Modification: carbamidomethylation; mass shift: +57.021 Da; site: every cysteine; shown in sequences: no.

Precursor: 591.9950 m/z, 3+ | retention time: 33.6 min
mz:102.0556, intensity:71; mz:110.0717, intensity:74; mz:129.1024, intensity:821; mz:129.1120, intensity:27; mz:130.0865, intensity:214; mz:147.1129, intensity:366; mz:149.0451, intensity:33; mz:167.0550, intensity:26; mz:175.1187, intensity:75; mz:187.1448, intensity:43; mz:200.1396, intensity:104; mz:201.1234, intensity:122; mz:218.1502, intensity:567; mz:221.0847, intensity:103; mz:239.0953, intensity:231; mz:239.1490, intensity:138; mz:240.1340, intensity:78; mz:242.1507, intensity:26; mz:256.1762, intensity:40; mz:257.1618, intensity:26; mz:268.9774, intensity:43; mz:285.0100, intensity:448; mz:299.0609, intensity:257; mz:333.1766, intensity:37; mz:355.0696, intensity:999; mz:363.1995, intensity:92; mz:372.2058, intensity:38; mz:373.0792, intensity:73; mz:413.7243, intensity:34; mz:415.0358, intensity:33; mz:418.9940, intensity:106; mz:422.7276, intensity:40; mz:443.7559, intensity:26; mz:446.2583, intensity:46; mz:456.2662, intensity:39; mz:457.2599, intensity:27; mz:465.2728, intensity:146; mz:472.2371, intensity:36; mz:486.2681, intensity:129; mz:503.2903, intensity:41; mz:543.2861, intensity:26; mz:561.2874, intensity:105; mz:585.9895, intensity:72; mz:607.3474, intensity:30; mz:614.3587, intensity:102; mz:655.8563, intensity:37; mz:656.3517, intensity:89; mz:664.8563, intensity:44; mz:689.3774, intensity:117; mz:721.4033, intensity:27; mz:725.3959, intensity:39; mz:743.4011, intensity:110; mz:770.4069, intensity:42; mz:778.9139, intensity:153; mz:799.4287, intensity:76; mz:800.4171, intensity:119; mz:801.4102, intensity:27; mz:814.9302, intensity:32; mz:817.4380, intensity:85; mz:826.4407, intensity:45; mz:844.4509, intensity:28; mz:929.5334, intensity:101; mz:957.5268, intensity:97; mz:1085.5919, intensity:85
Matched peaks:
ion	m/z
imm(E)	102.06
y1-H2O	129.10
imm(R)	129.11
y1-NH3	130.09
y1	147.11
y2-H2O	200.14
y2-NH3	201.12
y2	218.15
b2-NH3	239.15
int(IQ)	242.15
b2	256.18
int(QK)	257.16
y3	333.18
b6-H2O²⁺	363.20
b6²⁺	372.21
b7-H2O²⁺	413.72
b7²⁺	422.73
y4	446.26
int(ETIQ)	472.24
b4	486.27
y5	561.29
p-H2O³⁺	585.99
b10²⁺	607.35
b5	614.36
b11-H2O²⁺	655.86
b11-NH3²⁺	656.35
b11²⁺	664.86
y6	689.38
b12²⁺	721.40
b6-H2O	725.40
b6	743.40
b13-NH3²⁺	770.41
b13²⁺	778.91
y7-H2O	799.43
y7-NH3	800.42
y7	817.44
b7-H2O	826.44
b7	844.45
a8	929.53
b8	957.53
b9	1085.59
Rank 1: VRTEKETIQKDLDAK
Probability: 0.99
Mods: none | Observed mass: 1772.963 Da | Residues whose order the peaks leave open: V1-R2, T3-E4

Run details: Species sampled: Homo sapiens. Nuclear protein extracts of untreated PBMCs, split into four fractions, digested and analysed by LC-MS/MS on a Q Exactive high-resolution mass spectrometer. Sample details: material: peripheral blood mononuclear cells; treatment: untreated control; extract: nuclear proteins; method: Q Exactive LC-MS/MS. The peptides result from digestion with trypsin. Tandem mass spectra were obtained by HCD.